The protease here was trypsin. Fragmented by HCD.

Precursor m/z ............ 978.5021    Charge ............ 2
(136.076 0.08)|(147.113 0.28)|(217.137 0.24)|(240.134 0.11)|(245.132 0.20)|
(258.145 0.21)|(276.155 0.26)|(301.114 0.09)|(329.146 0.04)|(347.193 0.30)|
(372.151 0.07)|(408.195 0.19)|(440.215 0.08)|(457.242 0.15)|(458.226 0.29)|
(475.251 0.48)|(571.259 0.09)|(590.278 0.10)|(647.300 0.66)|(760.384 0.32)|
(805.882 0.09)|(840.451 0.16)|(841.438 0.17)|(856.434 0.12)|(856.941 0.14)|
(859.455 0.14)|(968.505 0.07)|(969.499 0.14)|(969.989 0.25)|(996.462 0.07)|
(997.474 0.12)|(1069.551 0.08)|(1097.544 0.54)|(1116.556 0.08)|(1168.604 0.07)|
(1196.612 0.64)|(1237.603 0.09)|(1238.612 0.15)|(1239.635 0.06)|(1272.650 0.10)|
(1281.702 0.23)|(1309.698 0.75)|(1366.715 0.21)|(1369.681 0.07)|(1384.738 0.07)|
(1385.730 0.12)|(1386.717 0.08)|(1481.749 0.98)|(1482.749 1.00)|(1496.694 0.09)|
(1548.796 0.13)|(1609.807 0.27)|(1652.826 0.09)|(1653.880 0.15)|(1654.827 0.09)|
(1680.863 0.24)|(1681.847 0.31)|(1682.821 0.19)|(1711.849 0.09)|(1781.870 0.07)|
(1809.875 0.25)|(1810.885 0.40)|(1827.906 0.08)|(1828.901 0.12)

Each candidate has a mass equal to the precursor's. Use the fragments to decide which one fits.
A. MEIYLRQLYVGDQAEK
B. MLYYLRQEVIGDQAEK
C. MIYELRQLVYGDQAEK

B, which is MLYYLRQEVIGDQAEK. b and y ions with a match: 12 for A, 26 for B and 17 for C.

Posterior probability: 99%
Assigned peaks: [(136.076, "imm. Y"), (147.113, "y1"), (217.137, "a2"), (245.132, "b2"), (258.145, "y2-H2O"), (276.155, "y2"), (301.114, "GDQ internal"), (329.146, "QAE internal"), (347.193, "y3"), (372.151, "GDQA internal"), (408.195, "b3"), (440.215, "LYY internal"), (457.242, "y4-H2O"), (458.226, "y4-NH3"), (475.251, "y4"), (571.259, "b4"), (590.278, "y5"), (647.300, "y6"), (760.384, "y7"), (840.451, "b6"), (841.438, "y8-H2O"), (856.434, "y14 2+"), (856.941, "y14 2+ isotope"), (859.455, "y8"), (968.505, "b7"), (969.499, "p-H2O 2+"), (969.989, "p-NH3 2+"), (1069.551, "a8"), (1097.544, "b8"), (1116.556, "y10"), (1196.612, "b9"), (1272.650, "y11"), (1281.702, "a10"), (1309.698, "b10"), (1366.715, "b11"), (1385.730, "y12"), (1481.749, "b12"), (1482.749, "b12 isotope"), (1548.796, "y13"), (1609.807, "b13"), (1711.849, "y14"), (1809.875, "b15"), (1810.885, "b15 isotope")]